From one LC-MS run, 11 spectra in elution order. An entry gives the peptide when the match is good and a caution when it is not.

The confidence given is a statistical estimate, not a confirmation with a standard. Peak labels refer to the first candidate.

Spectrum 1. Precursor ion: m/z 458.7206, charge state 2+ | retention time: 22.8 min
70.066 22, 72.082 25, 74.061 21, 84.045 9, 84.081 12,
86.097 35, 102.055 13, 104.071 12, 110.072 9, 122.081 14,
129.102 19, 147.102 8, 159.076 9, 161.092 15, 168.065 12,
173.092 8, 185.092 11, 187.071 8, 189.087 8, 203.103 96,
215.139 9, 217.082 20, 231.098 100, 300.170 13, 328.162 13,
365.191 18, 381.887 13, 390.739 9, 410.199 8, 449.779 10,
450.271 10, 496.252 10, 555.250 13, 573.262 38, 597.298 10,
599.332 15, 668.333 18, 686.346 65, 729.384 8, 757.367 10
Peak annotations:
m/z 231.10: b2
m/z 203.10: a2
m/z 686.35: y7
m/z 573.26: y6
m/z 86.10: immonium L/I
m/z 74.06: a1
m/z 668.33: y7-18
m/z 161.09: int ST-28
m/z 102.06: immonium E
m/z 555.25: y6-18
m/z 328.16: y3
m/z 110.07: immonium H
m/z 84.05: immonium E-18
m/z 189.09: int ST
m/z 173.09: y2-18
Sequence: TELGSTHTA
Match probability: 90%
Theoretical neutral mass: 915.4298 Da
Cleavages seen: 3 of 8

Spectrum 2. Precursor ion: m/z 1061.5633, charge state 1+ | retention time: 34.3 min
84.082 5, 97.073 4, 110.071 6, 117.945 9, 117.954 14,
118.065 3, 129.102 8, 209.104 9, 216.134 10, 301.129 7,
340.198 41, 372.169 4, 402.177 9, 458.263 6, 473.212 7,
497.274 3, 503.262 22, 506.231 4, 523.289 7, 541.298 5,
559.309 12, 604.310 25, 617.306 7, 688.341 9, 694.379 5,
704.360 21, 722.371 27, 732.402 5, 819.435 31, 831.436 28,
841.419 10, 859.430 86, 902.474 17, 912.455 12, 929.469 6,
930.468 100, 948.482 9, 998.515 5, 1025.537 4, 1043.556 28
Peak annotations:
m/z 930.47: b8
m/z 859.43: b7
m/z 340.20: y3
m/z 819.44: y7
m/z 831.44: a7
m/z 1043.56: parent-18
m/z 722.37: b6
m/z 604.31: y5
m/z 503.26: y4
m/z 704.36: b6-18
m/z 902.47: a8
m/z 912.46: b8-18
m/z 559.31: b5
m/z 216.13: int SK
m/z 841.42: b7-18
m/z 948.48: y8
m/z 402.18: int TYH
m/z 209.10: int HA
m/z 301.13: int YH
m/z 473.21: int TYHA
m/z 110.07: immonium H
m/z 458.26: b4
m/z 732.40: y6
m/z 694.38: a6
m/z 541.30: b5-18
m/z 84.08: immonium K-17
m/z 372.17: int YHA
Sequence: LESKTYHAL
Match probability: 99%
Theoretical neutral mass: 1060.5553 Da
Cleavages seen: 8 of 8

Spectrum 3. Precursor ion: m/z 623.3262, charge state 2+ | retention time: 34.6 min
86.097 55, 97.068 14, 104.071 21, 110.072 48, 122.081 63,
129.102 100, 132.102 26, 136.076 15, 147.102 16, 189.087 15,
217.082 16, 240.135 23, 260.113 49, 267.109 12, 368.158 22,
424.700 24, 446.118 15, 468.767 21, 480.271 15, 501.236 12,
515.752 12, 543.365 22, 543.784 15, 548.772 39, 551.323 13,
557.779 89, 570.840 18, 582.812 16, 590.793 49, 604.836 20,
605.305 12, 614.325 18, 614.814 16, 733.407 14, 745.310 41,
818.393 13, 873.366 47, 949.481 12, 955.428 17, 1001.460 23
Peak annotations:
m/z 557.78: b10(2+)
m/z 86.10: immonium L/I
m/z 873.37: b8
m/z 745.31: b7
m/z 548.77: b10-18(2+)
m/z 132.10: y1
m/z 1001.46: b9
m/z 614.33: parent-18(2+)
m/z 614.81: parent-17(2+)
m/z 501.24: b9(2+)
Sequence: REEASGDQKLL
Match probability: 90%
Theoretical neutral mass: 1244.6361 Da
Cleavages seen: 4 of 10

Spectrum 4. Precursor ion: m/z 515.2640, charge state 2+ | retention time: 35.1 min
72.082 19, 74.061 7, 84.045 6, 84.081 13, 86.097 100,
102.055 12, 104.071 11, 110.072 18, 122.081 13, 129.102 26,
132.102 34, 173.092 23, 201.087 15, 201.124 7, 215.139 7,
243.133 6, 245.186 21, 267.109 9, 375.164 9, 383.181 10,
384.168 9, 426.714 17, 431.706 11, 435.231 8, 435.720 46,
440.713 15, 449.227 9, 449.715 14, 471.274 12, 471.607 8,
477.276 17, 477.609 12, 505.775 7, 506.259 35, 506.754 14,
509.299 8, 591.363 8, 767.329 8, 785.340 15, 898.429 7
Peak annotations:
m/z 86.10: immonium L/I
m/z 506.26: parent-18(2+)
m/z 132.10: y1
m/z 245.19: y2
m/z 110.07: immonium H
m/z 440.71: b8-18(2+)
m/z 785.34: b7
m/z 449.72: b8(2+)
m/z 506.75: parent-17(2+)
m/z 84.08: immonium K-17
m/z 102.06: immonium E
m/z 384.17: b7-18(2+)
m/z 267.11: b2
m/z 767.33: b7-18
m/z 898.43: b8
m/z 201.12: int SL
m/z 74.06: immonium T
m/z 84.05: immonium E-18
Sequence: HEKDTSSLL
Match probability: 90%
Theoretical neutral mass: 1028.5138 Da
Cleavages seen: 3 of 8

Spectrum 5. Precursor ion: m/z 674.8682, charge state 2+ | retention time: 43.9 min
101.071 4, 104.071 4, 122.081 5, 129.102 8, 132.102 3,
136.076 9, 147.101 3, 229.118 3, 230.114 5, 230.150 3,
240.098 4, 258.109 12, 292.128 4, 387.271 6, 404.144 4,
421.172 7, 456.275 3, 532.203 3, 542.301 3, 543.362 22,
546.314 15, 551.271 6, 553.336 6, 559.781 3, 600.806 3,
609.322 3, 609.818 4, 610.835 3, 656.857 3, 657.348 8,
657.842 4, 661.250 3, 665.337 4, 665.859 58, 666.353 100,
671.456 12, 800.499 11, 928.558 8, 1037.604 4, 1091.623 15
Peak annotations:
m/z 666.35: parent-17(2+)
m/z 665.86: parent-18(2+)
m/z 543.36: y5
m/z 546.31: y9(2+)
m/z 1091.62: y9
m/z 671.46: y6
m/z 258.11: b2
m/z 800.50: y7
m/z 136.08: immonium Y
m/z 928.56: y8
m/z 421.17: b3
m/z 551.27: b9-17(2+)
m/z 387.27: y3
m/z 230.11: a2
m/z 240.10: b2-18
m/z 292.13: int YQ
m/z 101.07: a1
m/z 404.14: b3-17
m/z 609.32: b10(2+)
m/z 600.81: b10-17(2+)
m/z 559.78: b9(2+)
m/z 610.84: y10(2+)
m/z 132.10: y1
m/z 661.25: b5-17
m/z 532.20: b4-17
Sequence: QEYQEKGVRVL
Match probability: 99%
Theoretical neutral mass: 1347.7147 Da
Cleavages seen: 9 of 10

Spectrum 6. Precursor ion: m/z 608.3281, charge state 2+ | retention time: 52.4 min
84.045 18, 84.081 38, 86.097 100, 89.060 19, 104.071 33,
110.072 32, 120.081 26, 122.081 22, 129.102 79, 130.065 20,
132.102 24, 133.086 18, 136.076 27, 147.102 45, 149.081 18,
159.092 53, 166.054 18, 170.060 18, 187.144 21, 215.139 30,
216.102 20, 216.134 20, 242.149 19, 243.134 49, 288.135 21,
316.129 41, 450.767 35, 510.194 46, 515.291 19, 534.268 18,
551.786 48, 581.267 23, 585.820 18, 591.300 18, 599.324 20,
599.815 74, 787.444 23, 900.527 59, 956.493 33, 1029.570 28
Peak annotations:
m/z 86.10: immonium L/I
m/z 599.82: parent-17(2+)
m/z 900.53: y7
m/z 159.09: immonium W
m/z 243.13: y2-17
m/z 316.13: b2
m/z 84.08: immonium K-17
m/z 450.77: y7(2+)
m/z 956.49: b7
m/z 1029.57: y8
m/z 132.10: y1
m/z 787.44: y6
m/z 288.14: a2
m/z 599.32: parent-18(2+)
m/z 242.15: y2-18
m/z 515.29: y8(2+)
m/z 534.27: b8-17(2+)
m/z 84.05: immonium E-18
Sequence: WELQRKDQL
Match probability: 99%
Theoretical neutral mass: 1214.6408 Da
Cleavages seen: 5 of 8

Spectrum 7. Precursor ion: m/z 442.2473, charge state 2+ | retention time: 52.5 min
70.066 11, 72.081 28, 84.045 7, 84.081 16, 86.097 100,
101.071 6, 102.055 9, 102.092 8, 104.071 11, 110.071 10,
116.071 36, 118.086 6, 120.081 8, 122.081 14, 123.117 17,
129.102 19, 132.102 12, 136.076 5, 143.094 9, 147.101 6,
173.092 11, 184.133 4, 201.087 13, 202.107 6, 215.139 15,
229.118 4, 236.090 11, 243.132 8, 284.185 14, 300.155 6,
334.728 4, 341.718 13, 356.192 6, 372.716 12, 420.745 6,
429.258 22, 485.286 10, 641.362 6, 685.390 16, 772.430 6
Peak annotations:
m/z 86.10: immonium L/I
m/z 215.14: a2
m/z 132.10: y1
m/z 110.07: immonium H
m/z 102.06: immonium E
m/z 243.13: b2
m/z 84.05: immonium E-18
m/z 356.19: y3
m/z 641.36: y6
Sequence: IETAIHSL
Match probability: 50%

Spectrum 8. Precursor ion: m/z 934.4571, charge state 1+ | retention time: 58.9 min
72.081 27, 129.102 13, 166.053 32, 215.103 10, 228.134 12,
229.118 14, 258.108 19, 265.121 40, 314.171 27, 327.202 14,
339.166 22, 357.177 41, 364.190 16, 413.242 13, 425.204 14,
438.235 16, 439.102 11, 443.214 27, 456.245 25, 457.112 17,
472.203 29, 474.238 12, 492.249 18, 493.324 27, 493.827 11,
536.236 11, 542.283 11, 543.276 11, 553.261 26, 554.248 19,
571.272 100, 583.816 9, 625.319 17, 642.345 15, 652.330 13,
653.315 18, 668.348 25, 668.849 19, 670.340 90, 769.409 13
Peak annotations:
m/z 571.27: b5
m/z 670.34: b6
m/z 357.18: int VEQ
m/z 265.12: y2
m/z 166.05: y1
m/z 472.20: int DVEQ
m/z 72.08: immonium V
m/z 314.17: b3
m/z 443.21: b4
m/z 553.26: b5-18
m/z 456.25: int VEQV
m/z 339.17: int VEQ-18
m/z 554.25: b5-17
m/z 258.11: int EQ
m/z 492.25: y4
m/z 653.32: b6-17
m/z 364.19: y3
m/z 642.35: a6
m/z 229.12: int VE
m/z 327.20: int QVV
m/z 425.20: b4-18
m/z 769.41: b7
m/z 652.33: b6-18
m/z 474.24: y4-18
m/z 228.13: int QV
m/z 543.28: a5
m/z 215.10: b2
Sequence: VDVEQVVM[Oxidation]
Match probability: 99%
Theoretical neutral mass: 933.4477 Da
Cleavages seen: 6 of 7

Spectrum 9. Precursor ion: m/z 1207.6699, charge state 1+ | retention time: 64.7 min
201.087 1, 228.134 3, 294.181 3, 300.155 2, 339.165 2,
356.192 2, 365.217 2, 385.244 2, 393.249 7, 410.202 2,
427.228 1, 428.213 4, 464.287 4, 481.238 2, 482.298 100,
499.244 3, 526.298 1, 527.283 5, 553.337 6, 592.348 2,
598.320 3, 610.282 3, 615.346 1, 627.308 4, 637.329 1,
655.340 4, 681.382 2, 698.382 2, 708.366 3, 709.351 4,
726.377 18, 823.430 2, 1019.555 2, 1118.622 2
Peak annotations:
m/z 482.30: y5
m/z 726.38: b7
m/z 393.25: int PPVV
m/z 553.34: y6
m/z 527.28: b5
m/z 655.34: b6
m/z 709.35: b7-17
m/z 428.21: b4
m/z 228.13: int VQ
m/z 294.18: int PPV
m/z 708.37: b7-18
m/z 1019.56: b10
m/z 1118.62: b11
m/z 385.24: y4
m/z 300.16: b3
m/z 823.43: b8
m/z 356.19: int QVQ
m/z 365.22: int APPV
m/z 698.38: a7
m/z 427.23: int QVQA
m/z 201.09: b2
m/z 637.33: b6-18
Sequence: AEVQVQAPPVVA
Match probability: 99%
Theoretical neutral mass: 1206.6608 Da
Cleavages seen: 9 of 11

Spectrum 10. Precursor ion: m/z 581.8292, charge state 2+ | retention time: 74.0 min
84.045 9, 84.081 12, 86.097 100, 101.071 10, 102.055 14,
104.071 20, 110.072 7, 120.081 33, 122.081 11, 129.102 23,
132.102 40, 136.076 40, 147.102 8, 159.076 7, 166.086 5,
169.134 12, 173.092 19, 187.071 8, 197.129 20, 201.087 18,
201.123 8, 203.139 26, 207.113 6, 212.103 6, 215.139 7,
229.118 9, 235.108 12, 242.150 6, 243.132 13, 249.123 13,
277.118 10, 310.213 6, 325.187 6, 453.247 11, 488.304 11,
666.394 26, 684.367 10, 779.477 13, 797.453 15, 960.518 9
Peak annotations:
m/z 86.10: immonium L/I
m/z 136.08: immonium Y
m/z 132.10: y1
m/z 203.14: y2
m/z 173.09: a2
m/z 201.09: b2
m/z 797.45: b7
m/z 102.06: immonium E
m/z 84.08: immonium K-17
m/z 235.11: int YA
m/z 684.37: b6
m/z 101.07: immonium Q
m/z 960.52: b8
m/z 84.05: immonium E-18
m/z 207.11: int YA-28
Sequence: AEQNKILYAL
Match probability: 99%
Theoretical neutral mass: 1161.6394 Da
Cleavages seen: 5 of 9

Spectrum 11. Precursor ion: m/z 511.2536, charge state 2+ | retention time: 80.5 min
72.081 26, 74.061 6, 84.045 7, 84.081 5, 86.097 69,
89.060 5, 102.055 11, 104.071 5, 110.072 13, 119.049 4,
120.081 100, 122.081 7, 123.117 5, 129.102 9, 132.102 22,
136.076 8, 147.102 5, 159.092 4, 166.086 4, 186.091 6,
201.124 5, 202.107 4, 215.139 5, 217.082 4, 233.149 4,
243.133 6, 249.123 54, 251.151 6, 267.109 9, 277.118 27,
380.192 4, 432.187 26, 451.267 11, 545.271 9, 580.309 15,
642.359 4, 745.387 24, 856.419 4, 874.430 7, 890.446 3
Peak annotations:
m/z 120.08: immonium F
m/z 86.10: immonium L/I
m/z 249.12: a2
m/z 277.12: b2
m/z 745.39: y6
m/z 132.10: y1
m/z 110.07: immonium H
m/z 102.06: immonium E
m/z 545.27: y4
m/z 84.05: immonium E-18
m/z 874.43: y7
m/z 243.13: y2-18
m/z 251.15: int IH
m/z 201.12: int SI
m/z 217.08: int ES
m/z 856.42: y7-18
Sequence: FESIHFEL
Match probability: 70%
Other candidates: FESIIHEF (confidence 15%)

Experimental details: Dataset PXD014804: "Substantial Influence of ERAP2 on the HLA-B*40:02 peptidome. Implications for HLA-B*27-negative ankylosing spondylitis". The biological material was derived from Homo sapiens. The samples were not digested with a protease. Mass spectrometer Q Exactive, fragmentation HCD.